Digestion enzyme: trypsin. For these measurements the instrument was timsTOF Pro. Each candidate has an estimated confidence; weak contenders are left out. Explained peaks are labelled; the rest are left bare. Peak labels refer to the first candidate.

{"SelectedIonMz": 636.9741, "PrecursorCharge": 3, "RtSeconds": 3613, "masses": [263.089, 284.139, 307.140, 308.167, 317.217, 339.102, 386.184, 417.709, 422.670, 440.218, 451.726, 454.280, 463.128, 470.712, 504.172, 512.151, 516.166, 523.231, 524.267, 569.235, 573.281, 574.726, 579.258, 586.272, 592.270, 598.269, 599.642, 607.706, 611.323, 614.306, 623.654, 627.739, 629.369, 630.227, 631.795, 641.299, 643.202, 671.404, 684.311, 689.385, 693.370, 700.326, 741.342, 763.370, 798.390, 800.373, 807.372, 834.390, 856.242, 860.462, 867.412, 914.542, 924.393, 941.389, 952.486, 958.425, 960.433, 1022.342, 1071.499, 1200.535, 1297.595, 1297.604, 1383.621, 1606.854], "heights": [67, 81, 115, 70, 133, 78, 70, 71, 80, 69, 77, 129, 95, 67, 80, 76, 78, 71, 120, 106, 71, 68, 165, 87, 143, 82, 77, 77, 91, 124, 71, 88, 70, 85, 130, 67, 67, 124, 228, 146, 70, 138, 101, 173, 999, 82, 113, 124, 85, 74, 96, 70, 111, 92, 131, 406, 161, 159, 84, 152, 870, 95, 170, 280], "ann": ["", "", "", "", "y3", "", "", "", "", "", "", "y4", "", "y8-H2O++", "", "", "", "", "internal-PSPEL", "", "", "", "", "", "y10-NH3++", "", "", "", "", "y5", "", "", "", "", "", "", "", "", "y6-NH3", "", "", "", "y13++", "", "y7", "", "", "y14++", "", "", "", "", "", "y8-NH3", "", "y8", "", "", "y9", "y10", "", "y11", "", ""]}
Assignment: IQWPSPELC(+57.02)PSC(+57.02)HGLK, 99%
PTMs: carbamidomethylation on C9 and carbamidomethylation on C12
Chemical formula: C84H129N23O24S2
Calculated monoisotopic mass: 1907.9022 Da
Mass error: -0.9 ppm
Explained intensity: 35%
Bonds covered: 10 of 15
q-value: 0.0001
Observed mass: 1907.900 Da
Residues whose order the peaks leave open: I1-Q2, P4-S5, P10-S11, G14-K16